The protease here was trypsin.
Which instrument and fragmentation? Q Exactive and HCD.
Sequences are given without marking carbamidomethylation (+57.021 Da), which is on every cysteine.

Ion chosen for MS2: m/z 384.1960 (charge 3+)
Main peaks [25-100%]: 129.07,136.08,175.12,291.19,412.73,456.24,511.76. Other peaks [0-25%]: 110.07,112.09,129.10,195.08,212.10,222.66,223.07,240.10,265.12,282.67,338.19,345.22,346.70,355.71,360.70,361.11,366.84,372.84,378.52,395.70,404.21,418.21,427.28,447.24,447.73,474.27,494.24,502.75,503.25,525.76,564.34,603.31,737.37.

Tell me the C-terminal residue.
R = arginine.

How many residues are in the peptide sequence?
It has 9 residues.

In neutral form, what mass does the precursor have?
(m/z − 1.00728) × 3 = 1149.566 Da.

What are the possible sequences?
[Gln->pyro-Glu]-QQSNEHLRR 99%

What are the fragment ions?
110.07 is imm(H), 112.09 is imm(R-NH3), 175.12 is y1, 212.10 is a2, 222.66 is y3^2+, 223.07 is b2-NH3, 240.10 is b2, 282.67 is y4-NH3^2+, 291.19 is y4^2+, 346.70 is y5-H2O^2+, 355.71 is y5^2+, 378.52 is precursor-NH3^3+, 404.21 is y6-NH3^2+, 412.73 is y6^2+, 427.28 is y3-NH3, 447.24 is y7-H2O^2+, 447.73 is y7-NH3^2+, 456.24 is y7^2+, 511.76 is y8-NH3^2+, 564.34 is y4-NH3

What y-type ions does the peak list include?
y1, y3, y4, y5, y6 and y7.

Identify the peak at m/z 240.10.
That's b2 at m/z 240.10, in other words the first 2 residues (QQ), charge 1+.

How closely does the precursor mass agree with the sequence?
The expected m/z is 384.1952, making the error +2.0 ppm.